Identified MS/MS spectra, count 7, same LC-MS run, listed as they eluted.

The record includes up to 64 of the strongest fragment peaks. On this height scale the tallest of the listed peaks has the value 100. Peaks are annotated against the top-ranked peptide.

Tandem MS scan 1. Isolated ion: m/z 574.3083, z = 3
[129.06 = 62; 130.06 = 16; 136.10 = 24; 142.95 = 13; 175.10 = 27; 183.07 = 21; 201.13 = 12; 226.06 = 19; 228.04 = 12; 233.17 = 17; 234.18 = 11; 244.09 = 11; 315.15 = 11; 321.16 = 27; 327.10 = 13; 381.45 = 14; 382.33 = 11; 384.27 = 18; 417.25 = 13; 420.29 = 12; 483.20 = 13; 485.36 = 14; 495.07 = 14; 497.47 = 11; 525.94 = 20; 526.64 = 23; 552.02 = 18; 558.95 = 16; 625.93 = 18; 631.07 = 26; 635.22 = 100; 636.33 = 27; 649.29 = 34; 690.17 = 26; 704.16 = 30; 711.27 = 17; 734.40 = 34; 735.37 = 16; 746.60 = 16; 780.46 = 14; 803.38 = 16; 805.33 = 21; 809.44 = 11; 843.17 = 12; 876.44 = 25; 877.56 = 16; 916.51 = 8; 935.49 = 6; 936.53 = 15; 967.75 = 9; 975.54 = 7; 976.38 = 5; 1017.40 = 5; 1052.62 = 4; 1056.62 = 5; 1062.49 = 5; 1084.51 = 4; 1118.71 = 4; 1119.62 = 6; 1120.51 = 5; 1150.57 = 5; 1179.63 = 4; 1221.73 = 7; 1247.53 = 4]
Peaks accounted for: y1-H2O (129.06) | b3-H2O (226.06) | b3 (244.09) | y3 (321.16) | y4 (420.29) | b6-H2O (483.20) | b12-H2O²⁺ (485.36) | y7 (635.22) | y7 M+1 (636.33) | y8 (734.40) | y8 M+1 (735.37) | y9 (805.33) | y10 (876.44) | y10 M+1 (877.56) | b11 (916.51) | y11 (975.54) | y11 M+1 (976.38) | y12 (1062.49) | y13 (1119.62)
Proposed peptide: GSVSAVTGSVAAVGSAVSSK (very high)

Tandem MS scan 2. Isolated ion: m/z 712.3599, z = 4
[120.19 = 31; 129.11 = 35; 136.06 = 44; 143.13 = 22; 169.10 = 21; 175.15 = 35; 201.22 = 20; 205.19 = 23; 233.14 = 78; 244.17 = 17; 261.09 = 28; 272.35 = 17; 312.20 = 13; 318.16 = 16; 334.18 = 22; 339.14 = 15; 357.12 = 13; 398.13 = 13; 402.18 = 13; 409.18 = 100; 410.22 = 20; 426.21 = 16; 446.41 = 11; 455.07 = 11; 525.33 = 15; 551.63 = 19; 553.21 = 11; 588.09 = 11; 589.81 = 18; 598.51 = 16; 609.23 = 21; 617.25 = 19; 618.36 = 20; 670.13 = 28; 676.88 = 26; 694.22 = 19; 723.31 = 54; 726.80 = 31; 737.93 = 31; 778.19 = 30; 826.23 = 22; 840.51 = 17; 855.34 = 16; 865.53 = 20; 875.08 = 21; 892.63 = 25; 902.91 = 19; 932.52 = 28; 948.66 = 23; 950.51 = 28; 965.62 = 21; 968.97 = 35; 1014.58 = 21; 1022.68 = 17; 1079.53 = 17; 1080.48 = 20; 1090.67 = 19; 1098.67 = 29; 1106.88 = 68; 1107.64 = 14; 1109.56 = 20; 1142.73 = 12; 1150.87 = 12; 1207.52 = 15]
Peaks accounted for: imm F (120.19) | y1 (175.15) | y3²⁺ (205.19) | a2 (233.14) | b2 (261.09) | y2 (312.20) | b3 (318.16) | y3 (409.18) | y3 M+1 (410.22) | y5 (609.23) | b6-H2O (617.25) | y6 (723.31) | y19³⁺ (737.93) | y13²⁺ (778.19) | y8 (950.51) | y16²⁺ (965.62) | y17²⁺ (1022.68) | y9 (1079.53) | y19²⁺ (1106.88) | y10 (1207.52)
Proposed peptide: LFGETSPANFNNSFLKENINSIPHR (very high)

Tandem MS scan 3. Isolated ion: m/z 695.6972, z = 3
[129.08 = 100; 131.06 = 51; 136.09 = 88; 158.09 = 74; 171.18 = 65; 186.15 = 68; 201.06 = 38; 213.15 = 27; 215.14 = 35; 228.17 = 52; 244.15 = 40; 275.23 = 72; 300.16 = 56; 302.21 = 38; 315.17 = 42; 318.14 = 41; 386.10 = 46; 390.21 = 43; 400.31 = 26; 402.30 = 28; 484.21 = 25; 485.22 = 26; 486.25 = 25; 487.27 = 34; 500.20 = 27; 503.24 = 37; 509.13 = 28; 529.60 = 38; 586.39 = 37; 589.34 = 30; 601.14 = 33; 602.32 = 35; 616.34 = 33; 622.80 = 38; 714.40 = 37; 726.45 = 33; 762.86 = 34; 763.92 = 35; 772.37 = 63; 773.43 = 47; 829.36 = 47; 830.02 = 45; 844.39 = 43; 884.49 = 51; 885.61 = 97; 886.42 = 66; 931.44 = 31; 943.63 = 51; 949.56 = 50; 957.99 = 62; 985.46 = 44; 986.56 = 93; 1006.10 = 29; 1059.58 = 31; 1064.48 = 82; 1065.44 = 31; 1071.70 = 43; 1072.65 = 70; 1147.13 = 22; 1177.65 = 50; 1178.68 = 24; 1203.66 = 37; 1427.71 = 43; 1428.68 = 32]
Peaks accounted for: y1-H2O (129.08) | imm Y (136.09) | b2 (171.18) | b3 (228.17) | y2 (275.23) | b4 (315.17) | y3 (390.21) | a5 (400.31) | y4 (503.24) | y10²⁺ (589.34) | y5 (616.34) | y12²⁺ (714.40) | y14²⁺ (829.36) | y8 (949.56) | y17²⁺ (957.99) | y18²⁺ (986.56) | y9 (1064.48) | y9 M+1 (1065.44) | y10 (1177.65) | y10 M+1 (1178.68) | y12 (1427.71) | y12 M+1 (1428.68)
Proposed peptide: LGGSLTESYLDEGFLLDKK (very high)

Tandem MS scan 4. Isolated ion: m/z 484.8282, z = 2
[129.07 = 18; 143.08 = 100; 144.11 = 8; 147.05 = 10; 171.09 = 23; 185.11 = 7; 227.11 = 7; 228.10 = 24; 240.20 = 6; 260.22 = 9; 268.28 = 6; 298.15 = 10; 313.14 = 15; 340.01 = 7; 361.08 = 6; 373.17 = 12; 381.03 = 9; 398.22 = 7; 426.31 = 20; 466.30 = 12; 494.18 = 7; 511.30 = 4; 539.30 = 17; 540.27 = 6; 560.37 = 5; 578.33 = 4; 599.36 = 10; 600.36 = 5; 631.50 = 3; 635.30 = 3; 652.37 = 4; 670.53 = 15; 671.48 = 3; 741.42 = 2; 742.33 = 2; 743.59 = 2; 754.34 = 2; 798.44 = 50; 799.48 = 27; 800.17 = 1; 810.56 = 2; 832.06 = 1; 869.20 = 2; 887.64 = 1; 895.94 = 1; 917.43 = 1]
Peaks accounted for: y1-H2O (129.07) | a2 (143.08) | y1 (147.05) | b2 (171.09) | b3 (228.10) | y2 (260.22) | y3 (373.17) | b7-H2O (578.33) | y5 (599.36) | y5 M+1 (600.36) | y6-H2O (652.37) | y6 (670.53) | y6 M+1 (671.48) | y8 (798.44) | y8 M+1 (799.48)
Proposed peptide: GLGAALLLLK (very high)

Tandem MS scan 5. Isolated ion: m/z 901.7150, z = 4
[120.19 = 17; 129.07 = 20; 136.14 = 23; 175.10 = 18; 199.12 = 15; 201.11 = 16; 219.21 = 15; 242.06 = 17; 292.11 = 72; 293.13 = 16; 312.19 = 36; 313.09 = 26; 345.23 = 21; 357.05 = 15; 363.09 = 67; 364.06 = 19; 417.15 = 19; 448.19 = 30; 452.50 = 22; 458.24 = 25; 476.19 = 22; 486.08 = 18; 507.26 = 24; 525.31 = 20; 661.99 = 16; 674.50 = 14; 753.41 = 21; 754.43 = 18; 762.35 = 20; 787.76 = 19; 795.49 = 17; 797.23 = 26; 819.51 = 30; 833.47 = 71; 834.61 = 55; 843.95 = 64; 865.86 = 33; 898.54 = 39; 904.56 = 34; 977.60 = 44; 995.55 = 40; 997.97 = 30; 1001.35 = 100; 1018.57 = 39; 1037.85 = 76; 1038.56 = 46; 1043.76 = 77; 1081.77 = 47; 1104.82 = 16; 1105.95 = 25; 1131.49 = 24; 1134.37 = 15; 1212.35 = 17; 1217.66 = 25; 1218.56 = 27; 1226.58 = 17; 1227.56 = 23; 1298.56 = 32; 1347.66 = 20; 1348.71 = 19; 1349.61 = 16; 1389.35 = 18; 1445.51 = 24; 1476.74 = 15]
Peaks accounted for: imm F (120.19) | y1 (175.10) | b3 (292.11) | b4-H2O (345.23) | b4 (363.09) | b4 M+1 (364.06) | y7²⁺ (417.15) | b5-H2O (458.24) | b5 (476.19) | y4 (507.26) | y12²⁺ (674.50) | y7 (833.47) | b15²⁺ (843.95) | y8 (904.56) | y25³⁺ (977.60) | y9 (1018.57) | y27³⁺ (1043.76) | y10 (1131.49) | y12 (1347.66) | y12 M+1 (1348.71)
Proposed peptide: SGFAIQAEEEQLRVQLDTIQSELNAPTQFKGR (high)

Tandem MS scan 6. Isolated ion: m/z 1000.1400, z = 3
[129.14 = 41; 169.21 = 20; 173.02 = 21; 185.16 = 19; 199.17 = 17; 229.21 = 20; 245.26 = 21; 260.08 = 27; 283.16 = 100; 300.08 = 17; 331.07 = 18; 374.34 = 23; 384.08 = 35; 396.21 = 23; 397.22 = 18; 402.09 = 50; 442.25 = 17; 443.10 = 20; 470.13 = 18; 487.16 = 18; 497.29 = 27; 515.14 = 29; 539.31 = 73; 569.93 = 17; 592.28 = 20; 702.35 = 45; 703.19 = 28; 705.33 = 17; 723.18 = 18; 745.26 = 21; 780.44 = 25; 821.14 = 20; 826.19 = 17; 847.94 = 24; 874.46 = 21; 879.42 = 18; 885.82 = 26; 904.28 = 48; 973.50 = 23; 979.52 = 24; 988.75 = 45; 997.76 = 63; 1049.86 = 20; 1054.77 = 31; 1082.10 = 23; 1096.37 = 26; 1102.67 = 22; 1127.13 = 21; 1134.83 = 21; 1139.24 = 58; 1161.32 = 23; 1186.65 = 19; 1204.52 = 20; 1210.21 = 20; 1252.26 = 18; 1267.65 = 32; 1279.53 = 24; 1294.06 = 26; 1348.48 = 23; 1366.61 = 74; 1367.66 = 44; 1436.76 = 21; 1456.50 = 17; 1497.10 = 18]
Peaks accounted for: b3 (260.08) | b4 (331.07) | b5-H2O (384.08) | b5 (402.09) | y4 (442.25) | b6 (515.14) | y5 (539.31) | y10²⁺ (569.93) | y6 (702.35) | y8 (904.28) | y19²⁺ (1054.77) | y11 (1267.65) | b24²⁺ (1279.53) | y12 (1366.61) | y12 M+1 (1367.66) | y27²⁺ (1456.50)
Proposed peptide: SGDAAIVEM[Oxidation]IPGKPM[Oxidation]CVESFSDYPPLGR (high)

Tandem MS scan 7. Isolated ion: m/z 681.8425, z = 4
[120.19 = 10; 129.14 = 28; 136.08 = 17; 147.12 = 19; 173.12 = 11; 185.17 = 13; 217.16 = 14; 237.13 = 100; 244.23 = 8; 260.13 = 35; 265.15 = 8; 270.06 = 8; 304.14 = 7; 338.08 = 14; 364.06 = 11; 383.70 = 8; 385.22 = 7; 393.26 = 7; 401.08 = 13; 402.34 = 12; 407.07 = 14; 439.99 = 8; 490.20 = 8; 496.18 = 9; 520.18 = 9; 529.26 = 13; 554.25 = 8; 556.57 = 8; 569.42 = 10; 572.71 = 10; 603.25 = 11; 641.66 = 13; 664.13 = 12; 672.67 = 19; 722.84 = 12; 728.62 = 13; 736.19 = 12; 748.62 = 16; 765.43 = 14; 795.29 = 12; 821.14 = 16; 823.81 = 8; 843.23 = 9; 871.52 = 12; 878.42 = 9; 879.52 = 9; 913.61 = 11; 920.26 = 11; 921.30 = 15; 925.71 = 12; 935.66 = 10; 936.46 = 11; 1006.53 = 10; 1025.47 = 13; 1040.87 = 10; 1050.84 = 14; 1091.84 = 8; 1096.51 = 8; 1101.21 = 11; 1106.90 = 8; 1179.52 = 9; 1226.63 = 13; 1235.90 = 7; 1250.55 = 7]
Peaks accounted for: imm F (120.19) | y1-H2O (129.14) | imm Y (136.08) | y1 (147.12) | a2 (237.13) | y2 (260.13) | b2 (265.15) | a3 (338.08) | y7²⁺ (383.70) | y8²⁺ (439.99) | y5 (529.26) | b11²⁺ (672.67) | y7 (765.43) | b13²⁺ (795.29) | y8 (878.42) | y9 (1006.53)
Proposed peptide: TYTDFETLEKDFVEQLVHPGDLK (high)

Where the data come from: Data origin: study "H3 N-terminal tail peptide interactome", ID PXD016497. Source organism: Xenopus laevis. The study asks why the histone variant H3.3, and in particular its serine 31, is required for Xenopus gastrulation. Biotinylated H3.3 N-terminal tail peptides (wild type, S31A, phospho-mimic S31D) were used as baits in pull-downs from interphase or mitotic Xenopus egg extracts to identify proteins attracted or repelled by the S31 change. Peptides were generated by digestion with trypsin. Mass spectrometer: Orbitrap Fusion. Fragmentation method: HCD. MS2 resolution: low (0.5 m/z tolerance).